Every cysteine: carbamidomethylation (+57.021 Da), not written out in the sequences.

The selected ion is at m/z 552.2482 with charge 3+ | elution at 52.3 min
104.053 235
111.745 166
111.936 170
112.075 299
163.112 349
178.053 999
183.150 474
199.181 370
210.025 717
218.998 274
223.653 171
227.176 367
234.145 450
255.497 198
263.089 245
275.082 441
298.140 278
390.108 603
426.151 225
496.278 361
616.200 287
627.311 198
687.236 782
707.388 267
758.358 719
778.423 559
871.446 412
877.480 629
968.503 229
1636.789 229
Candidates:
1. NCDPEAPLMMYVSK, 99%
Modifications: only the fixed ones
Calculated monoisotopic mass: 1653.7201 Da
Mass error: +1.6 ppm
Matched intensity: 47%
Neutral mass: 1653.723 Da
Residues whose order the peaks leave open: N1-C2, P4-E5, Y11-V12, S13-K14
Annotated peaks: [(104.053, "imm M"), (234.145, "y2"), (263.089, "int MM"), (275.082, "b2"), (298.140, "int PEA"), (390.108, "b3"), (426.151, "int MMY"), (496.278, "y4"), (616.200, "b5"), (627.311, "y5"), (687.236, "b6"), (758.358, "y6"), (871.446, "y7"), (968.503, "y8")]

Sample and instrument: Proteolysis: trypsin. Acquisition: HCD on Q Exactive.